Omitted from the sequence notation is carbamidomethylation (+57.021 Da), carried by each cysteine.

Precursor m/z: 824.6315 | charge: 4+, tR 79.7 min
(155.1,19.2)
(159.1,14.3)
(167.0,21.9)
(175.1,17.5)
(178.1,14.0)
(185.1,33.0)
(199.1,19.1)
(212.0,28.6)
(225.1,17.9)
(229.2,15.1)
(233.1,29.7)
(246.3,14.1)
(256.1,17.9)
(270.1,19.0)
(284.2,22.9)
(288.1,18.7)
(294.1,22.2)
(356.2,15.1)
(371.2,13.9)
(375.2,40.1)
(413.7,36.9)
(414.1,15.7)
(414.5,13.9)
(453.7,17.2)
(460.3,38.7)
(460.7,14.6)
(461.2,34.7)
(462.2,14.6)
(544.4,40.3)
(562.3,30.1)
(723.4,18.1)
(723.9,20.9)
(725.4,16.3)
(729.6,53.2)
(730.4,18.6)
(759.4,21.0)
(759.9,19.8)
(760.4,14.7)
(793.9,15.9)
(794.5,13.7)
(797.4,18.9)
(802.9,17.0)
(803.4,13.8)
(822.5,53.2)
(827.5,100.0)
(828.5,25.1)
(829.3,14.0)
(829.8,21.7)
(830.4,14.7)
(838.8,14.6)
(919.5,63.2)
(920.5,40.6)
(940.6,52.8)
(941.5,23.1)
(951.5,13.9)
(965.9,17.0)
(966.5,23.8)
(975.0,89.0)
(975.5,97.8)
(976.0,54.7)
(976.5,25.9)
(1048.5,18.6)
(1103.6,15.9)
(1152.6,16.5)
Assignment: [+42.0106]-SSATDPWHLDHLDSASADFPYNPGQGQAIR
Match confidence: very likely
Close rivals: none in contention
PTMs: acetylation on the N-terminus; Elemental formula: C144H207N41O49; Theoretical neutral mass: 3294.4966 Da; Error: +0.1 ppm; Matched intensity: 30%; Bond coverage: 11 of 29; Measured neutral mass: 3294.497 Da; Residues whose order the peaks leave open: S1-D10, H11-S14, S16-D18, G24-Q25, G26-I29
Fragment annotation:
| m/z | ion |
|---|---|
| 159.1 | W immonium |
| 175.1 | y1 |
| 199.1 | b2-H2O |
| 270.1 | b3-H2O or y2-H2O |
| 288.1 | b3 or y2 |
| 371.2 | b4-H2O |
| 413.7 | y8++ |
| 544.4 | y5 |
| 729.6 | y7 |
| 730.4 | y7 13C |
| 759.4 | b13++ or a7 |
| 802.9 | b14++ |
| 838.8 | b15++ |
| 940.6 | y9 |
| 941.5 | y9 13C |
| 975.0 | b18++ |
| 1048.5 | b19++ |
| 1103.6 | y10 |
| 1152.6 | b10 |

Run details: The proteins had been digested by trypsin. The fragmentation method was HCD. Fragment tolerance: 0.5 m/z.